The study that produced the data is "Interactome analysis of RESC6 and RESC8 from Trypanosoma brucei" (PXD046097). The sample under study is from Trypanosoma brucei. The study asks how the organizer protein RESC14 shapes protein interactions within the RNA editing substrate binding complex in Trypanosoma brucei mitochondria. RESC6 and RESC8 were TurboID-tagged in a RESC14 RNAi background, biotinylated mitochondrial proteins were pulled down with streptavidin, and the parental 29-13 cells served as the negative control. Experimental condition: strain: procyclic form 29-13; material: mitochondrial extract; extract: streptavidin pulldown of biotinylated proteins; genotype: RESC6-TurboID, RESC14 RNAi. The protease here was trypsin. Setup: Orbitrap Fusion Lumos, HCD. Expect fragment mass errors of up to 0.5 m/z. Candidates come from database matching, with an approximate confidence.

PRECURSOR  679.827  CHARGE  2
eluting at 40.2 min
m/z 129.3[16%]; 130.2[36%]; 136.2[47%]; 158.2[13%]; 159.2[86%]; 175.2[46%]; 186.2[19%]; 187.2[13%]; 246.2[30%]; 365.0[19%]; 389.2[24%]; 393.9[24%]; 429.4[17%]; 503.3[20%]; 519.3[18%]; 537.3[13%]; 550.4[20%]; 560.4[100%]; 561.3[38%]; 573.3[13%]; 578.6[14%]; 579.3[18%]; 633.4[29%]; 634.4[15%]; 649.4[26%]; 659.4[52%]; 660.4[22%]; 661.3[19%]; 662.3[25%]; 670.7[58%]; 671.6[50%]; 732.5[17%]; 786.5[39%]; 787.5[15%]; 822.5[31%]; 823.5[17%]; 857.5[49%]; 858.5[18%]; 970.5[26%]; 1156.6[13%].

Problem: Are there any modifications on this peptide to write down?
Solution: Yes, it has carbamidomethylation on C8.

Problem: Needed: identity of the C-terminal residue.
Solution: Arginine, R.

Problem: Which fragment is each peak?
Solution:
| m/z | ion |
|---|---|
| 550.4 | y4 |
| 649.4 | y5 +V |
| 786.5 | y6 +H |
| 393.9 | y6²⁺ |
| 857.5 | y7 +A |
| 429.4 | y7²⁺ |
| 970.5 | y8 +L |
| 1156.6 | y9 +W |
| 389.2 | b3 +AMW |
| 573.3 | b5 +LA |
| 158.2 | y1-NH3 |
| 175.2 | y1 or a2 |
| 670.7 | precursor-H2O²⁺ |
| 159.2 | imm W |
| 787.5 | y6 isotope |
| 858.5 | y7 isotope |

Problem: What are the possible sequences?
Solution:
1. AMWLAHVC[Carbamidomethyl]SQR | 0.99